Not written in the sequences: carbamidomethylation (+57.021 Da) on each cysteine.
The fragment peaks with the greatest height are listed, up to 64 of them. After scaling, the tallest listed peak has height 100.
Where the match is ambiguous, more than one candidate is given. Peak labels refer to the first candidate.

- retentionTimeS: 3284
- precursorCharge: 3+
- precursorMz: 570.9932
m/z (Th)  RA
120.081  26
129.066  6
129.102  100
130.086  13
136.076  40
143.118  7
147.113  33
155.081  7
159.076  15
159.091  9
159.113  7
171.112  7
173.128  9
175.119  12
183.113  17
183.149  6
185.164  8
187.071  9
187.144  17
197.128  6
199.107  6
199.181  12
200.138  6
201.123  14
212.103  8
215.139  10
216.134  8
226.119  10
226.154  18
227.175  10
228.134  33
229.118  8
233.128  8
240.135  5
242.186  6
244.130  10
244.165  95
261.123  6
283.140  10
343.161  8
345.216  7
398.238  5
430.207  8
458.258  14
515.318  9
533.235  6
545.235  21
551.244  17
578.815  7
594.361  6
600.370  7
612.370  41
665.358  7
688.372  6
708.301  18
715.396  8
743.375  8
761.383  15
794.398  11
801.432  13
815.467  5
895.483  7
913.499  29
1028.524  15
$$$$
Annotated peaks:
| m/z | ion |
|---|---|
| 129.066 | b2+ |
| 129.102 | y1-H2O+ |
| 130.086 | y1-NH3+ |
| 147.113 | y1+ |
| 200.138 | a3+ |
| 226.154 | y2-H2O+ |
| 228.134 | b3+ |
| 244.165 | y2+ |
| 345.216 | y3+ |
| 398.238 | y4-H2O+ |
| 458.258 | int(TLKD) |
| 578.815 | y11++ |
| 600.370 | y6+ |
| 715.396 | y7+ |
| 895.483 | y9-H2O+ |
| 913.499 | y9+ |
| 1028.524 | y10+ |
Peptide call: AGVITLKDPTN[Deamidated]ALATPK, very strong, 98%
Modifications: deamidation on N11
Elemental formula: C76H131N19O25
Calculated monoisotopic mass: 1709.9564 Da
Mass error: +0.8 ppm
Bonds covered: 10 of 16
Observed mass: 1709.958 Da
Order not fixed by the main ion series: A1-G2, I4-L6, P9-T10, A12-A14

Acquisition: Protein cleavage by trypsin. Instrument and fragmentation method: Q Exactive, HCD.